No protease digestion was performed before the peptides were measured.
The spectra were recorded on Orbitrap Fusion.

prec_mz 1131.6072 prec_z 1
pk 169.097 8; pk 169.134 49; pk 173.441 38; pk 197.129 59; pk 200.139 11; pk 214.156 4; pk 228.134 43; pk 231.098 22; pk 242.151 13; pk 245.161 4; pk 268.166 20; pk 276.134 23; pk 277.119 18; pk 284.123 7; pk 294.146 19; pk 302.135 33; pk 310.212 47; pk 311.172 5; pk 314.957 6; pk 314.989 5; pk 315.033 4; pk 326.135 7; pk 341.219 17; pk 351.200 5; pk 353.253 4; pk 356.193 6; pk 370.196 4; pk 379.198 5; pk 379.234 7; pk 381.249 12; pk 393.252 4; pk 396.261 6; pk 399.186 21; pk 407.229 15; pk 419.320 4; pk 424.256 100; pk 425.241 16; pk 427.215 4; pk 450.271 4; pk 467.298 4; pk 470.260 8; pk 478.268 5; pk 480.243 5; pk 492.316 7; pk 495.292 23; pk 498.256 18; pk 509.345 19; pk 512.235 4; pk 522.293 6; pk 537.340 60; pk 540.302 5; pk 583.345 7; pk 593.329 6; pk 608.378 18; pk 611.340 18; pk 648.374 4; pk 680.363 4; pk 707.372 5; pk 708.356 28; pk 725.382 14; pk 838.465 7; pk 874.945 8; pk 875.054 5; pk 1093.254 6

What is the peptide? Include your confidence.
TEAPVLNIQF
ID confidence: 0.99
Lower-ranked matches: none found

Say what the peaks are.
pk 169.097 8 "?"; pk 169.134 49 "?"; pk 173.441 38 "?"; pk 197.129 59 "?"; pk 200.139 11 "?"; pk 214.156 4 "?"; pk 228.134 43 "?"; pk 231.098 22 "b2"; pk 242.151 13 "?"; pk 245.161 4 "?"; pk 268.166 20 "int. APV"; pk 276.134 23 "y2-H2O"; pk 277.119 18 "?"; pk 284.123 7 "?"; pk 294.146 19 "y2"; pk 302.135 33 "b3"; pk 310.212 47 "int. PVL"; pk 311.172 5 "?"; pk 314.957 6 "?"; pk 314.989 5 "?"; pk 315.033 4 "?"; pk 326.135 7 "?"; pk 341.219 17 "int. LNI"; pk 351.200 5 "?"; pk 353.253 4 "?"; pk 356.193 6 "int. NIQ"; pk 370.196 4 "?"; pk 379.198 5 "?"; pk 379.234 7 "?"; pk 381.249 12 "int. APVL"; pk 393.252 4 "?"; pk 396.261 6 "?"; pk 399.186 21 "b4"; pk 407.229 15 "y3"; pk 419.320 4 "?"; pk 424.256 100 "int. PVLN"; pk 425.241 16 "?"; pk 427.215 4 "?"; pk 450.271 4 "?"; pk 467.298 4 "?"; pk 470.260 8 "a5"; pk 478.268 5 "?"; pk 480.243 5 "b5-H2O"; pk 492.316 7 "?"; pk 495.292 23 "?"; pk 498.256 18 "b5"; pk 509.345 19 "?"; pk 512.235 4 "?"; pk 522.293 6 "?"; pk 537.340 60 "int. PVLNI"; pk 540.302 5 "?"; pk 583.345 7 "a6"; pk 593.329 6 "b6-H2O"; pk 608.378 18 "?"; pk 611.340 18 "b6"; pk 648.374 4 "?"; pk 680.363 4 "?"; pk 707.372 5 "b7-H2O"; pk 708.356 28 "b7-NH3"; pk 725.382 14 "b7"; pk 838.465 7 "b8"; pk 874.945 8 "?"; pk 875.054 5 "?"; pk 1093.254 6 "?"

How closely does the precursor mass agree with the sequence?
m/z calculated: 1131.6045. Resulting error: +2.4 ppm.